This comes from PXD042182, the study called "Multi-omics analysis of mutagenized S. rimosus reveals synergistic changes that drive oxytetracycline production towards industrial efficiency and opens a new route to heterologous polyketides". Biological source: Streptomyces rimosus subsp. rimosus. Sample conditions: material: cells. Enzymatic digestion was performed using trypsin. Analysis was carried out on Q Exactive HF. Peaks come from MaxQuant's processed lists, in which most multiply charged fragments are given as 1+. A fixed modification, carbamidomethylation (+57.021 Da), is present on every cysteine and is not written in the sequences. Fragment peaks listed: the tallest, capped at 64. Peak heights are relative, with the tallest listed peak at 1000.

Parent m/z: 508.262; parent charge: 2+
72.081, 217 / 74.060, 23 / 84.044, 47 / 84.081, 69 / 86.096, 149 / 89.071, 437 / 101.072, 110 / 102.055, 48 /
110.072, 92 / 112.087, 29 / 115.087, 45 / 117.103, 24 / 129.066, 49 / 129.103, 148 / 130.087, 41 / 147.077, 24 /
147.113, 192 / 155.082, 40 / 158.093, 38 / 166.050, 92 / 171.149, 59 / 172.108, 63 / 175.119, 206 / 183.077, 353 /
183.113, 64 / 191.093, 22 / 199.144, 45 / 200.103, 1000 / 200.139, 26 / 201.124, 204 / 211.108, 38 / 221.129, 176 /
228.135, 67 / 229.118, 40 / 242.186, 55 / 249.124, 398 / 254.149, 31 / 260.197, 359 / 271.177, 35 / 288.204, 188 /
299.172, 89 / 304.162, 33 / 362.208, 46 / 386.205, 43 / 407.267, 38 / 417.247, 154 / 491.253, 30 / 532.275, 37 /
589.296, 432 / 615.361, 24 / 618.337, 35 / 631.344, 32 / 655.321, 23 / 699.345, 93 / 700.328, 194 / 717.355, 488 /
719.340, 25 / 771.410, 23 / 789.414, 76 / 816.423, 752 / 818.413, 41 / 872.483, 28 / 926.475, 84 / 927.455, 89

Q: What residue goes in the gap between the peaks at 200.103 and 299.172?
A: The distance between the peaks is 99.069, which fits the residue mass of valine (V), 99.068.

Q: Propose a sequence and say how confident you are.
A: AQVQGDELR
Conf.: almost certain
Alternative assignments: none

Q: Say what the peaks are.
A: [(175.119, "y1"), (288.204, "y2"), (417.247, "y3"), (532.275, "y4"), (589.296, "y5"), (717.355, "y6"), (816.423, "y7"), (200.103, "b2"), (299.172, "b3"), (158.093, "y1-NH3"), (699.345, "y6-H2O"), (700.328, "y6-NH3"), (926.475, "y8-H2O"), (927.455, "y8-NH3"), (183.077, "b2-NH3"), (172.108, "a2"), (271.177, "a3"), (200.139, "int. QV-CO"), (228.135, "int. QV"), (72.081, "Imm-V"), (84.044, "Imm-E-H2O"), (86.096, "Imm-L/I"), (101.072, "Imm-Q"), (102.055, "Imm-E"), (112.087, "Imm-R-NH3")]